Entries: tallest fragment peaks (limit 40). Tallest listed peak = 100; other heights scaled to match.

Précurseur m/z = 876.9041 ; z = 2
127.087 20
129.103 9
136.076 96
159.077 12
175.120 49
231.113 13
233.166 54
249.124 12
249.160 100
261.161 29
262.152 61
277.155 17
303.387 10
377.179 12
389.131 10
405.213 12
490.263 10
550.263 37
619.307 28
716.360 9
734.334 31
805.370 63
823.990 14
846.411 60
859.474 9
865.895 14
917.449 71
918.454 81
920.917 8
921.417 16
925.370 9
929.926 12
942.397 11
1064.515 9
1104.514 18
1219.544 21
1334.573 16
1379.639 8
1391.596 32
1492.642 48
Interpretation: IFTGDDE(cam)LADELDSR (0.90)
Elemental formula: C73H113N19O31
Theoretical neutral mass: 1751.7850 Da
Mass error: +4.9 ppm
Precursor neutral mass: 1751.794 Da
Order not fixed by the main ion series: I1-F2
Peaks accounted for: 918.454 y8; 805.370 y7; 262.152 y2; 233.166 a2; 175.120 y1; 1492.642 y13; 1391.596 y12; 734.334 y6; 261.161 b2; 619.307 y5; 1219.544 y10; 1104.514 y9; 1334.573 y11; 231.113 FT-H2O internal; 377.179 y3; 159.077 TG internal; 249.124 FT internal; 389.131 TGDD internal; 490.263 y4

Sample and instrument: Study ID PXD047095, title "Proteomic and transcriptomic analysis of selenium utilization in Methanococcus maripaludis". organism=Methanococcus maripaludis. Cell pellets lysed in urea/thiourea, reduced with DTT, alkylated with iodoacetamide, trypsin digested, ZipTip C18 desalted; nanoLC on Acclaim PepMap C18 with label-free DDA on a Q Exactive HF via NanoMate. Experimental condition: strain: JJ (DSM 2067); genome: CP026606; material: cells; medium: McSe medium. Enzyme: trypsin. Fragmentation = HCD.